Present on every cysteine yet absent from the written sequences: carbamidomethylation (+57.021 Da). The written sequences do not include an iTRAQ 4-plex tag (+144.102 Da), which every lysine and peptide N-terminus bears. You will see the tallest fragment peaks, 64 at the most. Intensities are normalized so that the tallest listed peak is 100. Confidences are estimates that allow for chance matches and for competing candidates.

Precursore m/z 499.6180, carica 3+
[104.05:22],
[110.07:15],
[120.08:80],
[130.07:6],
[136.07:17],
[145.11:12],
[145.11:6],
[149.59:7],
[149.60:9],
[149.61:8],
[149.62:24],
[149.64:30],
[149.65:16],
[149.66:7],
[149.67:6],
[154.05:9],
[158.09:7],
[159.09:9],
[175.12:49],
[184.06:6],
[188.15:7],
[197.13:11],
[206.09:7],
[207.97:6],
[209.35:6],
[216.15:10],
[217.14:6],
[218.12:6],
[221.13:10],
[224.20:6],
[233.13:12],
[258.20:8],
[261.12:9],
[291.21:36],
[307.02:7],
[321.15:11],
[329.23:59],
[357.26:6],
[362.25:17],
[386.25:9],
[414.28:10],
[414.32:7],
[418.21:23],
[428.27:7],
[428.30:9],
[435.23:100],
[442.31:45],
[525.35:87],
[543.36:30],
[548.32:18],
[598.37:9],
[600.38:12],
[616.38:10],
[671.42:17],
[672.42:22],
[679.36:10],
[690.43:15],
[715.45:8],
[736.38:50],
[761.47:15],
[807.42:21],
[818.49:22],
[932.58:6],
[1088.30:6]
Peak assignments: 175.12 -> y1+ +R | 435.23 -> y3+ +PY | 218.12 -> y3++ | 548.32 -> y4+ +I | 679.36 -> y5+ +M | 736.38 -> y6+ +G | 807.42 -> y7+ +A | 216.15 -> b1+ +A | 329.23 -> b2+ +L | 442.31 -> b3+ +I | 543.36 -> b4+ +T | 690.43 -> b5+ +F | 761.47 -> b6+ +A | 818.49 -> b7+ +G | 158.09 -> y1-NH3+ | 321.15 -> y2-NH3+ | 418.21 -> y3-NH3+ | 525.35 -> b4-H2O+ | 672.42 -> b5-H2O+ | 188.15 -> a1+ | 414.32 -> a3+ | 233.13 -> int PY-CO | 261.12 -> int PY | 104.05 -> immonium M | 120.08 -> immonium F | 136.07 -> immonium Y | 145.11 -> cleaved tag
Hits:
  ALITFAGMIPYR (99%)
Modifications: only the fixed ones
Formula: C68[13C]3H113N16[15N]O16S
Monoisotopic mass: 1495.8343 Da
Precursor error: -1.4 ppm
Protein: Nuclear pore complex protein Nup93 (Nup93, Q8BJ71)
Taxon: Mus musculus

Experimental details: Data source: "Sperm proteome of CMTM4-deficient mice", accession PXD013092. Origin (species): Mus musculus. Experimental condition: material: sperm; itraq mix: Cmtm4 knockout and wild type. The peptides come from proteins digested with trypsin. The peptides were measured on Q Exactive.